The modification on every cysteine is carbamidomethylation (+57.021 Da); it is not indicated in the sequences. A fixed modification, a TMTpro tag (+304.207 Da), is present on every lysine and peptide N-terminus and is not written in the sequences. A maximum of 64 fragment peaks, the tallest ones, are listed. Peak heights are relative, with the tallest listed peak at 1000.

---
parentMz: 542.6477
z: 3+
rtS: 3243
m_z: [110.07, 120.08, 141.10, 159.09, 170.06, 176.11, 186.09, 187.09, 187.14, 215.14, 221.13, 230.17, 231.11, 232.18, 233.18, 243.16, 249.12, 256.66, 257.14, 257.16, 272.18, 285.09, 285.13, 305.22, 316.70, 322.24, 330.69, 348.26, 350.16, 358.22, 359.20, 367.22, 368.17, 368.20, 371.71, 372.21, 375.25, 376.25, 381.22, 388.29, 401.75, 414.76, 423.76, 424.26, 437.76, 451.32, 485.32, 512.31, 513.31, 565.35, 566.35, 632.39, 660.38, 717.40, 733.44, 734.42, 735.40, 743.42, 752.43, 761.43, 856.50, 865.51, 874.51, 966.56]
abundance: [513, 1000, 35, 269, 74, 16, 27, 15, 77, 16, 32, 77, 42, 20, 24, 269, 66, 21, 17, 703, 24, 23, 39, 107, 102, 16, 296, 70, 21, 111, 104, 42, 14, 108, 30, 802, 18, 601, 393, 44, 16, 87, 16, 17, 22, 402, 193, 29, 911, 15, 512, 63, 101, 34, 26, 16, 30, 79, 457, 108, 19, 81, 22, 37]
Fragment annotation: 451.32 = y1, 566.35 = y2, 752.43 = y3, 865.51 = y4, 966.56 = y5, 376.25 = b1, 513.31 = b2, 257.16 = b2 2+, 660.38 = b3, 330.69 = b3 2+, 761.43 = b4, 381.22 = b4 2+, 874.51 = b5, 437.76 = b5 2+, 734.42 = y3-H2O, 735.40 = y3-NH3, 368.20 = y3-NH3 2+, 743.42 = b4-H2O, 372.21 = b4-H2O 2+, 856.50 = b5-H2O, 348.26 = a1, 485.32 = a2, 632.39 = a3, 733.44 = a4, 187.14 = internal TI-CO, 215.14 = internal TI, 221.13 = internal FT-CO, 231.11 = internal FT-H2O, 249.12 = internal FT, 257.14 = internal HF-CO, 285.13 = internal HF, 110.07 = imm H, 120.08 = imm F, 159.09 = imm W, 305.22 = tag ion
Candidates, best first:
- AHFTIWDK 99%
PTMs: only the fixed ones; Explained intensity: 86%; Backbone bonds with an ion: 7 of 7; Taxon: Homo sapiens; Residues whose order the peaks leave open: none

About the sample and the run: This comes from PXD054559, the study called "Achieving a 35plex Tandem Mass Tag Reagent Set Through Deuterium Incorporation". Sample species: Homo sapiens. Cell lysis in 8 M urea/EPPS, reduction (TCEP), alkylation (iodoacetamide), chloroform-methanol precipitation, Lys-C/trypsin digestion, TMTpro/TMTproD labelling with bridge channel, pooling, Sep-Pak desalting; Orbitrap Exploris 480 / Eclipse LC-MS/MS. Proteins were subjected to digestion with trypsin. The peptide ions were fragmented by HCD.